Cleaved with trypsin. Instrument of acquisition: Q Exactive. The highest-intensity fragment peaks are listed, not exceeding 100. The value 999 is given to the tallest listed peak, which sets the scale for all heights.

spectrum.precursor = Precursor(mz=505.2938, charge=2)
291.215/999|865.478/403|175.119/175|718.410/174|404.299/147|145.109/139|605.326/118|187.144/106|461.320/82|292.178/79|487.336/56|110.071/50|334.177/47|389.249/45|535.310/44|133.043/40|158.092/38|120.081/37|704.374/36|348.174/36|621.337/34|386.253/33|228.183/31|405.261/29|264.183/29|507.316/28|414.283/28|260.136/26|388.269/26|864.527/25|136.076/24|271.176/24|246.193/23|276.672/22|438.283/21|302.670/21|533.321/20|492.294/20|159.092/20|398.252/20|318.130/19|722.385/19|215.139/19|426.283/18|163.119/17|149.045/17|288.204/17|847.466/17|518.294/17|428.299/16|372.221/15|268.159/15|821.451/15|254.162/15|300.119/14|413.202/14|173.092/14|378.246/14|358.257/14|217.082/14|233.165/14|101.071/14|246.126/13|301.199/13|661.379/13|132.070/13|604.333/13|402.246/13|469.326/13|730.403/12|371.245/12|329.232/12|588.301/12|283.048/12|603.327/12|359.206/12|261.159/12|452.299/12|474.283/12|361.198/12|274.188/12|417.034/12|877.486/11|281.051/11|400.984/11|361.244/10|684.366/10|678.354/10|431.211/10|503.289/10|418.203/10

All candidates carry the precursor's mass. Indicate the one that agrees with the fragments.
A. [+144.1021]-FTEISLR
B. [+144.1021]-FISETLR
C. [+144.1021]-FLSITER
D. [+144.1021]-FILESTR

Best fit: B

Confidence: confident, 99%
Ion assignments:
  120.081 imm. F
  145.109 intact tag
  158.092 y1-NH3+
  175.119 y1+
  264.183 a1+
  271.176 y2-NH3+
  288.204 y2+
  292.178 b1+
  300.119 internal-SET-H2O
  318.130 internal-SET
  372.221 y3-NH3+
  389.249 y3+
  405.261 b2+
  431.211 internal-ISET
  474.283 b3-H2O+
  492.294 b3+
  518.294 y4+
  588.301 y5-NH3+
  603.327 b4-H2O+
  605.326 y5+
  621.337 b4+
  704.374 b5-H2O+
  718.410 y6+
  722.385 b5+